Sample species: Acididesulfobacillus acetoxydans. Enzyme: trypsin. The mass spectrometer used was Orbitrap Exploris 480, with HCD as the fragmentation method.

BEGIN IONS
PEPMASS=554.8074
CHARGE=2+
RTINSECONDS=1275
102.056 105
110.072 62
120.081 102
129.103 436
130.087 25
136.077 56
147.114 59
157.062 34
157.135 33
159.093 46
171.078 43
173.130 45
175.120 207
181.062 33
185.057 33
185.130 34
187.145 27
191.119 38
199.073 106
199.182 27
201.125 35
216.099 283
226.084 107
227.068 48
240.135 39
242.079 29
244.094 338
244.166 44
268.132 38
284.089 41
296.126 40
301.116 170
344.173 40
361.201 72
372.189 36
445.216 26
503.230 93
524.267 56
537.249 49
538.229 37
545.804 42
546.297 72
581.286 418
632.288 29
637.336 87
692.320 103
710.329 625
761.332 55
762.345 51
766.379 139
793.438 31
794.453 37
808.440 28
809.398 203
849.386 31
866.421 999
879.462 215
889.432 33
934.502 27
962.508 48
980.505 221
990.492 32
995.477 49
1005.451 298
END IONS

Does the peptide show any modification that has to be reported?
Nope.

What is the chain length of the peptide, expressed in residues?
It contains 9 residues.

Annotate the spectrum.
980.505 y8; 879.462 y7; 175.120 y1; 766.379 y6; 102.056 imm. E; 120.081 imm. F; 637.336 y5; 546.297 precursor-NH3++; 962.508 y8-H2O; 545.804 precursor-H2O++; 934.502 b8

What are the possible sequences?
KTIESFLDR 99%
Probable second peptide in the scan: NEGVEGYWR [z=2] - 244.094 b2; 301.116 b3; 361.201 y2; 524.267 y3; 581.286 y4; 710.329 y5; 809.398 y6; 866.421 y7